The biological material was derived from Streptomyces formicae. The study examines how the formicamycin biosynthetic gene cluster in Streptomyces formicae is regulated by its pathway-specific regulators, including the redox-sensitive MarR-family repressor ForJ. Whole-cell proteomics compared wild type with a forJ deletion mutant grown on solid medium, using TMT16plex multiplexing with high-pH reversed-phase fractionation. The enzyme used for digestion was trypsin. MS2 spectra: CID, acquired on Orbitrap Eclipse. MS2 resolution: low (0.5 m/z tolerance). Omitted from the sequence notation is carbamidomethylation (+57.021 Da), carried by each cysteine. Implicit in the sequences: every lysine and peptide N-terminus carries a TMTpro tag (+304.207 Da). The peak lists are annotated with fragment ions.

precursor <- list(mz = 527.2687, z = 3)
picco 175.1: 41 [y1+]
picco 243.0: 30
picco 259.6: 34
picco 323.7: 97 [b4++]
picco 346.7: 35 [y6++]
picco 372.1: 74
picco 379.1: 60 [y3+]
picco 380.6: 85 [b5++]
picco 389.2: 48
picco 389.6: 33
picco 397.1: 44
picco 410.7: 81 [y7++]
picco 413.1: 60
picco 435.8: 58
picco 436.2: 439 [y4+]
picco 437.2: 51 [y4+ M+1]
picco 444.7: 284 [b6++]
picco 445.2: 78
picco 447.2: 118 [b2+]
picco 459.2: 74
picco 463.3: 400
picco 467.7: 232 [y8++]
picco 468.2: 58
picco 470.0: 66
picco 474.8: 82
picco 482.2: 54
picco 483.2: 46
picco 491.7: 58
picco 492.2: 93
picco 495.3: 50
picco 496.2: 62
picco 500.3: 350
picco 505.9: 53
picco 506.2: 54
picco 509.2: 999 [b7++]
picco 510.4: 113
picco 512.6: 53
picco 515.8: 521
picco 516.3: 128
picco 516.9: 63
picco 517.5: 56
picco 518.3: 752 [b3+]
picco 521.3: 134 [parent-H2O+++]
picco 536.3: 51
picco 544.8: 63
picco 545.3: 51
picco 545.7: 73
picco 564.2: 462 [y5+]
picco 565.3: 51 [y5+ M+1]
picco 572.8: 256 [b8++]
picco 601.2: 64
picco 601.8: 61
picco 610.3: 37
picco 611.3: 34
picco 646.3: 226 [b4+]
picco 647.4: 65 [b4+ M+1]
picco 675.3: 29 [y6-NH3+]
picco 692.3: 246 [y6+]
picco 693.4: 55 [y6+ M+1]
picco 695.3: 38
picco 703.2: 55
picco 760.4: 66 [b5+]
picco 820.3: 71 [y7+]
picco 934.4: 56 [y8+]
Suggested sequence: AAAQNQQQGGM[Oxidation]R
Posterior probability: 0.99
Modifications: oxidation on M11; Elemental formula: C56[13C]7H107N21[15N]2O22S; Monoisotopic mass: 1578.7857 Da; Error: -0.9 ppm; Bonds covered: 9 of 11; Protein: Cell wall synthesis protein Wag31 (KY5_2057c, A0A291Q6F7); Protein positions: 58-69; Precursor neutral mass: 1578.784 Da; Residues the ladder does not order: A1-A2, G10-M11